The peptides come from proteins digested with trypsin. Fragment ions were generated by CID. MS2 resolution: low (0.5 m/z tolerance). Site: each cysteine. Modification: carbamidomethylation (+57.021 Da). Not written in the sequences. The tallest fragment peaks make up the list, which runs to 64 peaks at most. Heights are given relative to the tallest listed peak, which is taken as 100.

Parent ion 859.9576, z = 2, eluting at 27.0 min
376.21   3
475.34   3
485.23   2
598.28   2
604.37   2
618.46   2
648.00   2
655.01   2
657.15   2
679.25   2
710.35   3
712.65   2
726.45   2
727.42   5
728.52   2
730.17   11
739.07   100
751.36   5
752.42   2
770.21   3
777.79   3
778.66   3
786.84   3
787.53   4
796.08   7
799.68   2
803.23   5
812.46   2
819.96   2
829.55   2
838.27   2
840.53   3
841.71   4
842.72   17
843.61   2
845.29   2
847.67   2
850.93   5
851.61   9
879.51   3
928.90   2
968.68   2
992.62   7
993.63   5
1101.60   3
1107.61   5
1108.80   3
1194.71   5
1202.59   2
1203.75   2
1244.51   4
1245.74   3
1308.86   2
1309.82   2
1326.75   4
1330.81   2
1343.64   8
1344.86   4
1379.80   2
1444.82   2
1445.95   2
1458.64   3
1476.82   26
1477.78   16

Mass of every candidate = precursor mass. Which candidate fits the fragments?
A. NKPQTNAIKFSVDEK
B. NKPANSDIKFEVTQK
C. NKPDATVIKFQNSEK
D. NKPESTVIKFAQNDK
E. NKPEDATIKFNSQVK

Selected: B, NKPANSDIKFEVTQK. b and y ions with a match: 5 for A, 23 for B, 9 for C, 9 for D and 7 for E.

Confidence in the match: 0.99
Annotated peaks: y3 376.21 | y4 475.34 | y5 604.37 | y11(2+) 655.01 | b7-NH3 710.35 | b7 727.42 | b7+i 728.52 | y13-H2O(2+) 730.17 | y13(2+) 739.07 | y6 751.36 | y6+i 752.42 | b8 840.53 | y7 879.51 | y8 992.62 | y8+i 993.63 | y9 1107.61 | y9+i 1108.80 | y10 1194.71 | b11 1244.51 | b12-NH3 1326.75 | b12 1343.64 | b13 1444.82 | y13 1476.82 | y13+i 1477.78